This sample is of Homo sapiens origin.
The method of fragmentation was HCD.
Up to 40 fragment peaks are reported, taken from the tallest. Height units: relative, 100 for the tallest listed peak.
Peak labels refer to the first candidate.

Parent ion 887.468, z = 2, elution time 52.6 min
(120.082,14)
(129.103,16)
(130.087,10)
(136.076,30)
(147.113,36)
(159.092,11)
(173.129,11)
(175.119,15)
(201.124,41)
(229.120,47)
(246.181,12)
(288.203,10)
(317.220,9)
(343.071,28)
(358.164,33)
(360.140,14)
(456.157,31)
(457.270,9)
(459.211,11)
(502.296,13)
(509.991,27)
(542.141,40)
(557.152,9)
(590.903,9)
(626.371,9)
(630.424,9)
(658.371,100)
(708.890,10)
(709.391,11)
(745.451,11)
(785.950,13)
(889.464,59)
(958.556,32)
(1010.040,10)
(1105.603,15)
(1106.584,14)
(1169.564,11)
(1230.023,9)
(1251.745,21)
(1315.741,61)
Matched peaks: 658.371 [y12(2+)], 1315.741 [y12], 229.120 [b2], 201.124 [a2], 147.113 [y1], 358.164 [b3], 958.556 [y9], 1251.745 [y12-CH4SO], 129.103 [y1-H2O], 1105.603 [y10], 360.140 [int EET], 246.181 [y2], 459.211 [b4], 745.451 [y7], 709.391 [y13(2+) isotope], 708.890 [y13(2+)], 130.087 [y1-NH3], 317.220 [y3], 626.371 [y12-CH4SO(2+)], 630.424 [y6]
Putative IDs:
1. VEETPLM(ox)NVDSILAVK, 99%
Calculated mass: 1772.9230 Da
Share of listed intensity explained: 58%
From protein: Interferon alpha-21 (IFNA21, P01568)
Position in protein: 129-144
Neutral mass: 1772.921 Da